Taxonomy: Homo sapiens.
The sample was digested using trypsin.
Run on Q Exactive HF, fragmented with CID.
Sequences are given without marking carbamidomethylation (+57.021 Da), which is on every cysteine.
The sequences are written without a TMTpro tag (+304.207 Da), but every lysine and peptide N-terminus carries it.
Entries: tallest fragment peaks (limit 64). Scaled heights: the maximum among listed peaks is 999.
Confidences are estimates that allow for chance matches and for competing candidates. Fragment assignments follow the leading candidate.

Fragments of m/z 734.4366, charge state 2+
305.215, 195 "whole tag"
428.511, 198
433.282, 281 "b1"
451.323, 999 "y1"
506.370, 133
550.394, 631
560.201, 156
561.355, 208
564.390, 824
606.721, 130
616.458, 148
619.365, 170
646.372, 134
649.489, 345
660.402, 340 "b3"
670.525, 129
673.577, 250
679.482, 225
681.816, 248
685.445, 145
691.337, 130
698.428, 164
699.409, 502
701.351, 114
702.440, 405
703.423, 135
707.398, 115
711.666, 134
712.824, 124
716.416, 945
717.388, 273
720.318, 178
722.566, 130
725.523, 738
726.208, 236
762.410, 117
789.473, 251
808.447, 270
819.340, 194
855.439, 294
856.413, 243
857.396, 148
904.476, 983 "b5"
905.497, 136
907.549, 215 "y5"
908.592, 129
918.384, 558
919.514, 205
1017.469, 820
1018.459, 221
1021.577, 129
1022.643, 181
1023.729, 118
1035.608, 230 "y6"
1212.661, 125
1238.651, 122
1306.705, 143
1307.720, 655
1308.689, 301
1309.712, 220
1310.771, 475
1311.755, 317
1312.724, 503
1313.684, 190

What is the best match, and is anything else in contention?
QQVEDLK
Conf.: 0.99
Other possibilities: none in contention

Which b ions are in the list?
b1, b3 and b5.

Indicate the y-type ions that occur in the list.
y1, y5 and y6.

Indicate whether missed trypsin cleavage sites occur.
No site was missed.

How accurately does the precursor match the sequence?
From the calculated m/z, 734.4368, an error of -0.2 ppm follows.